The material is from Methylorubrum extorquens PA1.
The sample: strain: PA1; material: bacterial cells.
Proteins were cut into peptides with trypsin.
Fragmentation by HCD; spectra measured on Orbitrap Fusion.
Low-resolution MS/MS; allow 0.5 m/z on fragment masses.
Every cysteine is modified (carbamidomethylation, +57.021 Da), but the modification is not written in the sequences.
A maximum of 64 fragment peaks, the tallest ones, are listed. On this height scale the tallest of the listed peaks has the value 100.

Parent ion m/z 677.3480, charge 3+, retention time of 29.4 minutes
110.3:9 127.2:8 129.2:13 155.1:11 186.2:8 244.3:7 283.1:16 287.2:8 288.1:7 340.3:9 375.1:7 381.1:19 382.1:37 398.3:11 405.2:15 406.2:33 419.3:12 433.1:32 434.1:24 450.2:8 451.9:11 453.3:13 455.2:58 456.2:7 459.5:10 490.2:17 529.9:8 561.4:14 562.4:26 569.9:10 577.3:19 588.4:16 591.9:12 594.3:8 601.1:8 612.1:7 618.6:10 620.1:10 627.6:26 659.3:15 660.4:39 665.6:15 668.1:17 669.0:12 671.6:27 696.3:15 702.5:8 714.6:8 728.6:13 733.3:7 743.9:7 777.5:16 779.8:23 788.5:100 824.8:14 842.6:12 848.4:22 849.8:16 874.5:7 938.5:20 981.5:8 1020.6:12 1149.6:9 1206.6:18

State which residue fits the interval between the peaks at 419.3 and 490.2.
Taking the difference yields 70.9, in agreement with alanine (A), residue mass 71.0.

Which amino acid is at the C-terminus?
R, arginine.

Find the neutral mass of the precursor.
2029.022 Da, calculated as (m/z − 1.00728) × 3.

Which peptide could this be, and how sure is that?
GPKGDPGSKGETAATVSAPFR
Estimated probability: 0.99

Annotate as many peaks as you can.
788.5	y16^2
455.2	b5
671.6	precursor-H2O^3
627.6	b14^2
848.4	y8
938.5	y19^2
577.3	y5
1206.6	y12
668.1	y13^2
490.2	y4
777.5	y7
283.1	b3
696.3	b8
591.9	b13^2
419.3	y3
1020.6	y10
155.1	b2
1149.6	y11
702.5	y14-H2O^2
127.2	a2
874.5	y18^2
456.2	b5 13C